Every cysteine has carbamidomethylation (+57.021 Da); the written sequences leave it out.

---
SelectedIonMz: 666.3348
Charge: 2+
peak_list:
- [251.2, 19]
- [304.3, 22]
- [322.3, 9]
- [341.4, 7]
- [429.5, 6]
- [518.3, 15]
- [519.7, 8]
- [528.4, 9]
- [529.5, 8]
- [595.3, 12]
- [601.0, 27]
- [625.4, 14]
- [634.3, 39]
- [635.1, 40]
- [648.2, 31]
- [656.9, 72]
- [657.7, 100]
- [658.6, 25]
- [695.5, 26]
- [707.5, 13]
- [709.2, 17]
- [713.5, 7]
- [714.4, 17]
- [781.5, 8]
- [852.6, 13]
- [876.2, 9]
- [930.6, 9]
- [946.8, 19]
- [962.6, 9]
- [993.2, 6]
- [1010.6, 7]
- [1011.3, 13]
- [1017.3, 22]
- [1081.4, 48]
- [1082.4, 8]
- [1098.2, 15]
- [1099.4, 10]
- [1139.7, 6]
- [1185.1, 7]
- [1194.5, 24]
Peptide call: HLATSDM[Oxidation]LAAASK [0.99]
Modified residues: oxidation on M7
Chemical formula: C55H94N16O20S
Theoretical neutral mass: 1330.6551 Da
Mass error: -0.0 ppm
Matched intensity: 37%
Taxon: Homo sapiens
Order taken from the database: T4-D6, M7-A11, S12-K13
What each peak is:
| m/z | ion |
|---|---|
| 251.2 | b2 |
| 304.3 | b3-H2O or b6-H2O 2+ |
| 322.3 | b3 |
| 625.4 | b6 |
| 657.7 | p-H2O 2+ |
| 707.5 | y7 |
| 993.2 | y10-NH3 |
| 1010.6 | y10 |
| 1081.4 | y11 |
| 1082.4 | y11 13C |
| 1098.2 | b11 |
| 1194.5 | y12 |

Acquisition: The sample under study is from Homo sapiens. Recorded for this sample: strain: MCF-7; material: cells; extract: immunoprecipitate, in-gel trypsin digest. Digest: trypsin. The fragment scans are low resolution (about ±0.5 m/z).